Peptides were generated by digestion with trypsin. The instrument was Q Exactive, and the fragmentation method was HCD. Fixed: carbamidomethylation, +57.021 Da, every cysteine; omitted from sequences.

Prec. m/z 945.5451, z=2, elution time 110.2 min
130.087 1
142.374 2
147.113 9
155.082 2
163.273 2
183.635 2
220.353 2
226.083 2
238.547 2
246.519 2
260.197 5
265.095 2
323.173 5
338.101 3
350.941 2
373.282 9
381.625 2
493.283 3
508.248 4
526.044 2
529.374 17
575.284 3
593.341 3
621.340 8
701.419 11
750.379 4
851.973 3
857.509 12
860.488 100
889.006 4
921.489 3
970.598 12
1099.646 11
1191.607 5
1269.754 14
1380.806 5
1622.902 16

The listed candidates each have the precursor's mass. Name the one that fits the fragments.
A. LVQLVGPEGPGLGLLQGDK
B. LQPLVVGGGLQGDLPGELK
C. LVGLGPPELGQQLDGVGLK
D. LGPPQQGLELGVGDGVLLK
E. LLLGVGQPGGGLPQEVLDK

LGPPQQGLELGVGDGVLLK (D).

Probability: 99%
What each peak is: [(130.087, "y1-NH3"), (147.113, "y1"), (155.082, "internal GP"), (260.197, "y2"), (323.173, "internal PPQ"), (373.282, "y3"), (493.283, "b5"), (529.374, "y5"), (593.341, "a6"), (621.340, "b6"), (701.419, "y7"), (851.973, "y17-NH3^2"), (857.509, "y9"), (860.488, "y17^2"), (889.006, "y18^2"), (970.598, "y10"), (1099.646, "y11"), (1269.754, "y13"), (1622.902, "y16")]